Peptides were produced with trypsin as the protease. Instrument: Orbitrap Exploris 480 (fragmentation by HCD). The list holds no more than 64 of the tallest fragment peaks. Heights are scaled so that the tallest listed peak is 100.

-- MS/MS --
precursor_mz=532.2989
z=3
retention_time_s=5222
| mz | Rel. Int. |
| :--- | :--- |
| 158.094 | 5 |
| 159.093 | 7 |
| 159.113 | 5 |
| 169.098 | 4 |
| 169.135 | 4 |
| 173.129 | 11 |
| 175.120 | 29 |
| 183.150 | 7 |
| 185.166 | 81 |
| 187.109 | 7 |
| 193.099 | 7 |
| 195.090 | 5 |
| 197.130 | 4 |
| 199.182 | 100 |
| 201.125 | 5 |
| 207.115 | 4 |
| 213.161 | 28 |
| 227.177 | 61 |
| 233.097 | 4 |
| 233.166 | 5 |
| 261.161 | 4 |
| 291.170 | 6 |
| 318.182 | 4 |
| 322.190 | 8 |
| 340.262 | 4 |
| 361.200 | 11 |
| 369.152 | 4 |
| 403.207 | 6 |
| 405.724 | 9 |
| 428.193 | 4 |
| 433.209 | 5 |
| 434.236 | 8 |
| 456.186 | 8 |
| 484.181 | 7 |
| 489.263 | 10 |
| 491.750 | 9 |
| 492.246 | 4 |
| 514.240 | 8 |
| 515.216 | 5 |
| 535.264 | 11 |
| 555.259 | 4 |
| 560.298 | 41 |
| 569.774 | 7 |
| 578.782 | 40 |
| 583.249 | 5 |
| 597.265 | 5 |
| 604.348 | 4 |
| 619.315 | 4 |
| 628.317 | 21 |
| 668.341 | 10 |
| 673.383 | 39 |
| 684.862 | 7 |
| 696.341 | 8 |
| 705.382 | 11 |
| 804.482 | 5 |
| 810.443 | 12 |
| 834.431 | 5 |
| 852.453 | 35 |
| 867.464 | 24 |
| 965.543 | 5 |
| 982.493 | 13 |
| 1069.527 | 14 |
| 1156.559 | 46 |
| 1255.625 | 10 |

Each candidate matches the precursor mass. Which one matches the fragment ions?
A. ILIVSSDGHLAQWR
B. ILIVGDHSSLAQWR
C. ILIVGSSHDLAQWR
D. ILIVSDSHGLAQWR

Best fit: A

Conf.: firm
Peak annotations: y1-NH3 (158.09) | Imm-W (159.09) | int VS-CO (159.11) | int VS-H2O (169.10) | y1 (175.12) | int IV-CO (185.17) | int VS (187.11) | int GH (195.09) | a2 (199.18) | int IV (213.16) | b2 (227.18) | int HLA (322.19) | b3 (340.26) | y2 (361.20) | y6++ (405.72) | y7++ (434.24) | y3 (489.26) | y8++ (491.75) | y9++ (535.26) | y4 (560.30) | y10-H2O++ (569.77) | y10++ (578.78) | y11-H2O++ (619.32) | y11++ (628.32) | y5 (673.38) | y12++ (684.86) | y6 (810.44) | y7 (867.46) | y8 (982.49) | y9 (1069.53) | y10 (1156.56) | y11 (1255.63)